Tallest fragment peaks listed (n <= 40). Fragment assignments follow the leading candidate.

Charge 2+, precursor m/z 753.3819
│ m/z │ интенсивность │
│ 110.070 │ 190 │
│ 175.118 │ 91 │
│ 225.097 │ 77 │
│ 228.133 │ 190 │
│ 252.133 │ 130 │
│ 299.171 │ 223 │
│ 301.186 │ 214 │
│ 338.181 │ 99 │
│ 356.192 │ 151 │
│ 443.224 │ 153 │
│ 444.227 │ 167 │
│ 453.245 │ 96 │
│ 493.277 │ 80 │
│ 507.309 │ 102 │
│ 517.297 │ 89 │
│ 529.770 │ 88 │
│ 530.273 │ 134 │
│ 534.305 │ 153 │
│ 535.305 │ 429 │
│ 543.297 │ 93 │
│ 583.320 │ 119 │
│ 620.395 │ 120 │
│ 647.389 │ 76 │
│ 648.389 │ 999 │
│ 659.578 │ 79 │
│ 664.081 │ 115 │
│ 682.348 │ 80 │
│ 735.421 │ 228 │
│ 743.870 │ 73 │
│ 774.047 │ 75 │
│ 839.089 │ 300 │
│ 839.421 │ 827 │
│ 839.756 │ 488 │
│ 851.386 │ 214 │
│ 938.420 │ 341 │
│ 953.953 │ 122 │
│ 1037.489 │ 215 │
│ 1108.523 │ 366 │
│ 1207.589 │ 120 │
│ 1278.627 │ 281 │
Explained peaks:
y1 +R 175.118
y7 851.386
y8 +S 938.420
y9 +V 1037.489
y10 +A 1108.523
y11 +V 1207.589
y12 +A 1278.627
b2 +VQ 228.133
b3 +A 299.171
Proposed peptide: VQAVAVSPESFESR
Assignment confidence: very high
Modified residues: none; Elemental formula: C65H104N18O23; Share of listed intensity explained: 25%; Backbone bonds with an ion: 7 of 13; Precursor neutral mass: 1504.749 Da; Order not shown by the fragments: V1-Q2, P8-S13

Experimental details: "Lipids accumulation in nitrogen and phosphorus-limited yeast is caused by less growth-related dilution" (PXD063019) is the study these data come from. The study's record names Yarrowia lipolytica and Rhodotorula toruloides. The peptides result from digestion with trypsin. Which fragmentation method? HCD.